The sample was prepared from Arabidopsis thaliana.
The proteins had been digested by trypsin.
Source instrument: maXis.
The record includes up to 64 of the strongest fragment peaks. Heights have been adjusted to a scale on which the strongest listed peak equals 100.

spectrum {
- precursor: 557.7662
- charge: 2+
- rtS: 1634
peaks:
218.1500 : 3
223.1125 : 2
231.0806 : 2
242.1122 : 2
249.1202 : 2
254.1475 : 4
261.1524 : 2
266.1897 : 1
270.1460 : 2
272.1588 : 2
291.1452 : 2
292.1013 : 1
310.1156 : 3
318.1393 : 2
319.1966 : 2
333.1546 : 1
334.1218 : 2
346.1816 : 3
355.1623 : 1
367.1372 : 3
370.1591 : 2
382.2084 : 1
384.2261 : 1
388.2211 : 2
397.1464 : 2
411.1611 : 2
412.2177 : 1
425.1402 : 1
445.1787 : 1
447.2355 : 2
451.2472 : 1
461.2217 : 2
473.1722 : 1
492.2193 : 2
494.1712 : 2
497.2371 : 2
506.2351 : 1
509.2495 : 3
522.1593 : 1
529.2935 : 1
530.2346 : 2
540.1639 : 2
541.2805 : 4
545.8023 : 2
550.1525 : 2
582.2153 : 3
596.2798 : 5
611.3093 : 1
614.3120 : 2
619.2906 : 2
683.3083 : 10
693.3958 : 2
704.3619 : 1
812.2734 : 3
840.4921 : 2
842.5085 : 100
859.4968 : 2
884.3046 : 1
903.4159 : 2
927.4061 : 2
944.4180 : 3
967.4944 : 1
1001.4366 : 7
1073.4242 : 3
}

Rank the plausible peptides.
{"LGGGFSSYGGGR": "very strong, 99%"}

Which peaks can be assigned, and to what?
y7-H2O++ = 333.1546, y4 = 346.1816, y5-NH3 = 492.2193, y5 = 509.2495, y6 = 596.2798, y7 = 683.3083, y10 = 944.4180, y11 = 1001.4366

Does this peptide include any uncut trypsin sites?
Zero.

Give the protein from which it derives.
Eukaryotic translation initiation factor 4B2 (EIF4B2, Q9SAD7), residues 97 to 108 (other genes whose proteins hold it: 1).

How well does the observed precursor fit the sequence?
With a calculated m/z of 557.7674, the error comes to -2.2 ppm.

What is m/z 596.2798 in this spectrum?
You are looking at y6 at m/z 596.2798, which corresponds to the last 6 residues (SYGGGR), charge 1+.